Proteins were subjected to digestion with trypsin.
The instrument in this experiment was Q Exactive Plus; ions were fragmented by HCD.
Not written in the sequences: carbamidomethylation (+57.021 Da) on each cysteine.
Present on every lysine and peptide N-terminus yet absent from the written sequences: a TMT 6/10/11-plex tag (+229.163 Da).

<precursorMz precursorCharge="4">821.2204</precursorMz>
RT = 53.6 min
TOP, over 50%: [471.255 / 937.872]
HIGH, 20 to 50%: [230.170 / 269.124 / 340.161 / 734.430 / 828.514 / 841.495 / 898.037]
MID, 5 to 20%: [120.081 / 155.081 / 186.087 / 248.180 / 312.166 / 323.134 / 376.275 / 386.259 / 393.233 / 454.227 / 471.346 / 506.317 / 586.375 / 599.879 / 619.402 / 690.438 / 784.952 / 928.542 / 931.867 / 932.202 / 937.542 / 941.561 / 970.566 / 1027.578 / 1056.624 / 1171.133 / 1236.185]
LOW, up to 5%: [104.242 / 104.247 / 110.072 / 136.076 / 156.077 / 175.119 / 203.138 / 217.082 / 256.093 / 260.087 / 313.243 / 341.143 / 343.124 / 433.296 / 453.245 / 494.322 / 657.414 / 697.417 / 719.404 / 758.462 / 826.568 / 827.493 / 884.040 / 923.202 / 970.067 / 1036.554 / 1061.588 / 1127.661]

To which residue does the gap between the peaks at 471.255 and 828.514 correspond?
The separation is 357.259, consistent with lysine (K) with a TMT 6/10/11-plex tag at residue mass 357.258.

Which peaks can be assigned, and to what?
y2 +AL at 203.138 | y5 +PGN at 471.255 | y6 +K at 828.514 | y8 +DI at 1056.624 | y9 +A at 1127.661 | b1 +Y at 393.233 | b2 +I at 506.317 | b3 +L at 619.402 | b4 +A at 690.438 | b9^2 at 599.879 | b12^2 +PGD at 734.430 | b13^2 +T at 784.952 | b14^2 +L at 841.495 | b15^2 +L at 898.037 | b16^2 +S at 941.561 | b17^2 +G at 970.067 | b18^2 +D at 1027.578 | b21^2 +TAD at 1171.133 | b23^3 +IK at 937.872 | y5-NH3 at 454.227 | PG internal at 155.081 | NA internal at 186.087 | DT internal at 217.082 | SGD internal at 260.087 | PGN internal at 269.124 | PGNA internal at 340.161 | IK internal at 471.346 | DIK internal at 586.375 | ADIK internal at 657.414 | imm(Y) at 136.076 | whole tag at 230.170 | b17^2 iso1 at 970.566

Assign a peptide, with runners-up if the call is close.
- YILAPVGVRPGDTLLSGDTADIKPGNAL (99%)

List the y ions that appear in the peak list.
y2, y5, y6, y8 and y9.

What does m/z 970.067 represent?
m/z 970.067 corresponds to b17^2, i.e. the first 17 residues (YILAPVGVRPGDTLLSG), charge 2+.

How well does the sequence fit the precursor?
Using the theoretical m/z of 821.2182, one obtains an error of +2.7 ppm.

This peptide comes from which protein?
Large ribosomal subunit protein uL2 (rplB, A0A6P1ZCN1), residues 103 to 130.